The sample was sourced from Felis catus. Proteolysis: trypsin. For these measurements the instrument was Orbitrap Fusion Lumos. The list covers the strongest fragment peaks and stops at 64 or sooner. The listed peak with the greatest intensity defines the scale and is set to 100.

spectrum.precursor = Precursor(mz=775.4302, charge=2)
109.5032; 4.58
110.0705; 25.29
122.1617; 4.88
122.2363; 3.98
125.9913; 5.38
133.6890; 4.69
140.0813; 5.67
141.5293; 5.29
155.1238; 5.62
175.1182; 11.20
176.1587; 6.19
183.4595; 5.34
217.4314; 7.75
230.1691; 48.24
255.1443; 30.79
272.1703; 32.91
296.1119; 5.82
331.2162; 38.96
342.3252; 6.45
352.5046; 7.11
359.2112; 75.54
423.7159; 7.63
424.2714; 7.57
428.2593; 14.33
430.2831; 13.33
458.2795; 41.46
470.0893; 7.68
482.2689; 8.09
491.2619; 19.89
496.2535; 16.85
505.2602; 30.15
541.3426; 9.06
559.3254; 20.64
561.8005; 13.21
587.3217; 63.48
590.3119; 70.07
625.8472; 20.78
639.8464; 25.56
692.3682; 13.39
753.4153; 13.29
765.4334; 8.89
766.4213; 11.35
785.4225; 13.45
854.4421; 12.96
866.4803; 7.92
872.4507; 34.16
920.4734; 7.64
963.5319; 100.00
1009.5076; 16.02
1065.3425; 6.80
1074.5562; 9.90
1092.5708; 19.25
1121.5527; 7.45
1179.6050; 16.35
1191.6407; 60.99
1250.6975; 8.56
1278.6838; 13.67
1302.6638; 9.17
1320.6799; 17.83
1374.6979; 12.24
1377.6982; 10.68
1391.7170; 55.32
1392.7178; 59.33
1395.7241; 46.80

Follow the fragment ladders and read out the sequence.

The neutral mass is 1548.846 Da for the 2+ precursor at m/z 775.4302.

The y ions, taken from the C-terminus, build up from water plus a proton (19.018):
y1 175.1182: +156.1004 = R
y2 272.1703: +97.0521 = P
y? 428.2593: +156.0890 = a gap that may be R, or G + V (this step gives no order)
y? 541.3426: +113.0833 = L/I
y? 765.4334: +224.0908 = a gap that may be H + S (this step gives no order)
y? 866.4803: +101.0469 = T
y? 963.5319: +97.0516 = P
y? 1092.5708: +129.0389 = E
y? 1191.6407: +99.0699 = V
MH+ exceeds the last y ion by 358.21, corresponding to E with the terminal +229.16

b series, N-terminal end first, starting from the mass of a proton (1.007):
b1 359.2112: +358.2039 = E with the terminal +229.16
b2 458.2795: +99.0683 = V
b3 587.3217: +129.0422 = E
b5 785.4225: +198.1008 = a gap that may be P + T (this step gives no order)
b6 872.4507: +87.0282 = S
b7 1009.5076: +137.0569 = H
b9 1179.6050: +170.0974 = a gap that may be A + V, or G + L/I (this step gives no order)
b10 1278.6838: +99.0788 = V
From the last b ion to the whole peptide (MH+, less water): 253.16 = a gap that may be P + R (this step gives no order)

Between the cleavages of b 1179.6050 and y 428.2593, by the precursor mass: 57.00 = G

Spectrum assigned to (tmt)-EVEPTSHLGVPR (calc. 1548.846 Da). Note that the steps do not separate L from I.

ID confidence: almost certain
Peak assignments:
ion	m/z
y1	175.1182
y2	272.1703
y4	428.2593
y5	541.3426
y7	765.4334
y8	866.4803
y9	963.5319
y9^2	482.2689
y10	1092.5708
y11	1191.6407
b1	359.2112
b2	458.2795
b3	587.3217
b5	785.4225
b6	872.4507
b7	1009.5076
b7^2	505.2602
b8^2	561.8005
b9	1179.6050
b9^2	590.3119
b10	1278.6838
b10^2	639.8464
y2-NH3	255.1443
y10-H2O	1074.5562
b6-H2O	854.4421
b7-H2O^2	496.2535
a1	331.2162
a2	430.2831
a3	559.3254
p-H2O^2	766.4213
immonium H	110.0705
whole tag	230.1691